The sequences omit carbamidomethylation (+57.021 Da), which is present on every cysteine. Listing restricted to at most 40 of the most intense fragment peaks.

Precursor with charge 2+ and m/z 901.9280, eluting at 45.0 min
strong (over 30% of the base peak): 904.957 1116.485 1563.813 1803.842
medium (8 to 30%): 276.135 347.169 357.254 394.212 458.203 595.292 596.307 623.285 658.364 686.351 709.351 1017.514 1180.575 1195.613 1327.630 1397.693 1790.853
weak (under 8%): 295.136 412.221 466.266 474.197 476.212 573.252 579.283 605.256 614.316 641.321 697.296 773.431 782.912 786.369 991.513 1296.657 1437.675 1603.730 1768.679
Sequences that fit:
  EAFQFYDEESLSPLK | 0.90
Theoretical neutral mass: 1801.8410 Da | Precursor error: +0.2 ppm | Intensity explained: 21% | Backbone bonds with an ion: 5 of 14 | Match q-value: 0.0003 | Protein: Helix-turn-helix domain-containing protein (SAMN05444388_108178, A0A1M5RKF6) | Protein's organism: Flavobacterium johnsoniae | Residues whose order the peaks leave open: E1-Q4, D7-E8, E9-S12, P13-K15
Ions assigned: 357.25 is y3 +PLK; 773.43 is y7; 1017.51 is y9 +DE; 1180.58 is y10 +Y; 1327.63 is y11 +F; 476.21 is b4; 623.29 is b5 +F; 1437.68 is y12-H2O; 458.20 is b4-H2O; 595.29 is a5

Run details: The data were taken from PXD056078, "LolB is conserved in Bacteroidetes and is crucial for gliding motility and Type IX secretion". Sample: Flavobacterium johnsoniae. Peptides were generated by digestion with trypsin. What were the spectra measured on? timsTOF Pro.